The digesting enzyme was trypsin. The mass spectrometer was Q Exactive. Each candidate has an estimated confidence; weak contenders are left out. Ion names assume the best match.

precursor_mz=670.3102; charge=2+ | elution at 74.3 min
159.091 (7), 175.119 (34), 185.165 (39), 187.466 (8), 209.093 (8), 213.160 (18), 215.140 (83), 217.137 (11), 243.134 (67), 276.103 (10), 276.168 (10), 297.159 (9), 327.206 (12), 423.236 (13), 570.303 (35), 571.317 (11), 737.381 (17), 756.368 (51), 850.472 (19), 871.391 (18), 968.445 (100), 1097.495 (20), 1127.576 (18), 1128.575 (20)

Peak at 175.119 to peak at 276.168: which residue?
The gap equals 101.049 and corresponds to threonine (T), which has a residue mass of 101.048.

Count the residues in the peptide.
11 amino acid residues.

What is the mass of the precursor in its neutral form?
M = (m/z − 1.00728) × 2 = 1338.606 Da.

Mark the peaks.
y1 +R at 175.119; y2 +T at 276.168; y3 +F at 423.236; y4 +F at 570.303; y6 +GE at 756.368; y7 +D at 871.391; y8 +P at 968.445; y9 +E at 1097.495; b2 +IE at 243.134; a2 at 215.140

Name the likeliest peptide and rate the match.
* IEEPDGEFFTR [very high]

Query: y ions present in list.
y1, y2, y3, y4, y6, y7, y8 and y9.

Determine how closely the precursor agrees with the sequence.
With a calculated m/z of 670.3119, the error comes to -2.5 ppm.